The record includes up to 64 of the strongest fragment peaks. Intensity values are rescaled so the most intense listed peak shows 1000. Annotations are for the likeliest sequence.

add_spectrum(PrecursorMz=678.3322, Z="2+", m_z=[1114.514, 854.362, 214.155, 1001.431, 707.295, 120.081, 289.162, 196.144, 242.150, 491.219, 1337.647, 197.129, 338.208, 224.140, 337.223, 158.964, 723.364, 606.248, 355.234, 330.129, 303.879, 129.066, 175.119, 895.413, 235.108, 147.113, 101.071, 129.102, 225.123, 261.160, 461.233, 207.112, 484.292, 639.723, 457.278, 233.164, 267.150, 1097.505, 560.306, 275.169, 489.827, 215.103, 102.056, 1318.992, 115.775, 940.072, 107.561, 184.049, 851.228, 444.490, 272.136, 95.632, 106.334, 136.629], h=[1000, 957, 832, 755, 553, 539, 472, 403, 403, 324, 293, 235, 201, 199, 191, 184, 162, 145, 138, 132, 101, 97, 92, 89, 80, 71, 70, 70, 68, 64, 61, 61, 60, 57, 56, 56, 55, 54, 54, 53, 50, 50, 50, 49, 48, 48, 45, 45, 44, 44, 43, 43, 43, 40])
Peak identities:
- 175.12: y1 +R
- 289.16: y2 +N
- 491.22: y4 +SD
- 606.25: y5 +D
- 707.30: y6 +T
- 854.36: y7 +F
- 1001.43: y8 +F
- 1114.51: y9 +L
- 242.15: b2 +QI
- 355.23: b3 +L
- 272.14: y2-NH3
- 224.14: b2-H2O
- 225.12: b2-NH3
- 337.22: b3-H2O
- 338.21: b3-NH3
- 484.29: b4-H2O
- 101.07: a1
- 214.16: a2
- 233.16: int LF-CO
- 261.16: int LF
- 120.08: immonium F
Rank 1: QILFFTDSDNR
Match confidence: 99%
Chemical formula: C60H90N16O20
Monoisotopic mass: 1354.6517 Da
Explained intensity: 71%
Bonds covered: 8 of 10
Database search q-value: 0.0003
Species: Nitrososphaera viennensis
Measured neutral mass: 1354.650 Da

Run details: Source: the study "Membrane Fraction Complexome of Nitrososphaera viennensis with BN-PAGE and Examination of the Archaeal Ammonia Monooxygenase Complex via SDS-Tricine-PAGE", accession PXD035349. This sample is of Nitrososphaera viennensis EN76 origin. Recorded for this sample: strain: EN76; material: membrane fraction; medium: freshwater medium with ammonium chloride and pyruvate; setting: continuous bioreactor culture; extract: n-dodecyl-beta-D-maltoside solubilised membrane proteins, gel bands. The proteins underwent trypsin digestion. The data come from Q Exactive HF. The software merged each recognised isotope cluster into one peak at charge 1.